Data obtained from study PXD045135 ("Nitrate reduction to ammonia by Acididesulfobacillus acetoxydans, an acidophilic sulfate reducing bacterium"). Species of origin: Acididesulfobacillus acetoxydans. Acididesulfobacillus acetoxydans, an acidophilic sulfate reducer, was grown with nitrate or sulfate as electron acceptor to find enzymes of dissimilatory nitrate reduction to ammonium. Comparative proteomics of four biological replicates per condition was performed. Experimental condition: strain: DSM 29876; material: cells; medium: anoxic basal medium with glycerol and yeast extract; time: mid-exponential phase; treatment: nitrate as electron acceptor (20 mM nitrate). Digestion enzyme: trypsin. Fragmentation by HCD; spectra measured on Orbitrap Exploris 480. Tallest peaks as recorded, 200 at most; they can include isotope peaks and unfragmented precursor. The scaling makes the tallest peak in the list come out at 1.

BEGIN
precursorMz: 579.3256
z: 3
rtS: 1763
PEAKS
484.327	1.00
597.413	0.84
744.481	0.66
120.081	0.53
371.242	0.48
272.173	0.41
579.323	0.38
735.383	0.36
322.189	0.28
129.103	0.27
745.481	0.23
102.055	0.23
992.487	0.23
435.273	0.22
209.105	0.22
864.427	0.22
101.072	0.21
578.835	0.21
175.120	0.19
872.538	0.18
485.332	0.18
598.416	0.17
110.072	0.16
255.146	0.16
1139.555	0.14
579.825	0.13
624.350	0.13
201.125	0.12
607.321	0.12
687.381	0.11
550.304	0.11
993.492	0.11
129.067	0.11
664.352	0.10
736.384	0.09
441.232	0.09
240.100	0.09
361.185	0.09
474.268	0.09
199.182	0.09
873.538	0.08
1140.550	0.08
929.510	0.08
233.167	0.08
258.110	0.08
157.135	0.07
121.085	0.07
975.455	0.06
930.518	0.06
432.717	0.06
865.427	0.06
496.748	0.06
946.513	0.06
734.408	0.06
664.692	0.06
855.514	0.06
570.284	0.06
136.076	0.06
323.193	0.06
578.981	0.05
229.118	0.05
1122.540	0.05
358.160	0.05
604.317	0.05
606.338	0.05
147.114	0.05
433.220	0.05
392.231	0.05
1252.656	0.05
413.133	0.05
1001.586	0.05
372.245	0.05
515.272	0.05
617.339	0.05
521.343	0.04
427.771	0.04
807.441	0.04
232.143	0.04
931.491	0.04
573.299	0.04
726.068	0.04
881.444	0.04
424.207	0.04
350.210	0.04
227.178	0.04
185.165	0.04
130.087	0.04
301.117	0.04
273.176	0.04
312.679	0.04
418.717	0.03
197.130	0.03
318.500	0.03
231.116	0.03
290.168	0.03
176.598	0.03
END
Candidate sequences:
1. AHLLN[+0.9840]GQEQFLLVPR, 98%
Modifications: deamidation on N5; Molecular formula: C79H126N22O22; Calculated mass: 1734.9417 Da; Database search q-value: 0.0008; Protein: Ferredoxin (DEACI_1551, A0A8S0W3F2); Location: 366-380; Species: Acididesulfobacillus acetoxydans; Order not shown by the fragments: A1-H2
Assignments: y1 = 175.120; y2 = 272.173; y3 = 371.242; y4 = 484.327; y5 = 597.413; y6 = 744.481; y7 = 872.538; y8 = 1001.586; b2 = 209.105; b3 = 322.189; b4 = 435.273; b5 = 550.304; b6 = 607.321; b7 = 735.383; b8 = 864.427; b8(2+) = 432.717; b9 = 992.487; b9(2+) = 496.748; b10 = 1139.555; b10(2+) = 570.284; y2-NH3 = 255.146; y7-NH3 = 855.514; b8-NH3(2+) = 424.207; b9-NH3 = 975.455; parent(3+) = 579.323; int VP = 197.130; int LL-CO = 199.182; int LN[+0.9840]-CO = 201.125; int LL = 227.178; int LN[+0.9840] = 229.118; int QE-H2O = 240.100; int QE = 258.110; int N[+0.9840]GQ = 301.117; immonium Q = 101.072; immonium E = 102.055; immonium H = 110.072; immonium F = 120.081; immonium F M+1 = 121.085; y2 M+1 = 273.176; b3 M+1 = 323.193; y3 M+1 = 372.245; b8(2+) M+1 = 433.220; y4 M+1 = 485.332; y5 M+1 = 598.416; b7 M+1 = 736.384; y6 M+1 = 745.481; b8 M+1 = 865.427; y7 M+1 = 873.538; b9 M+1 = 993.492; b10 M+1 = 1140.550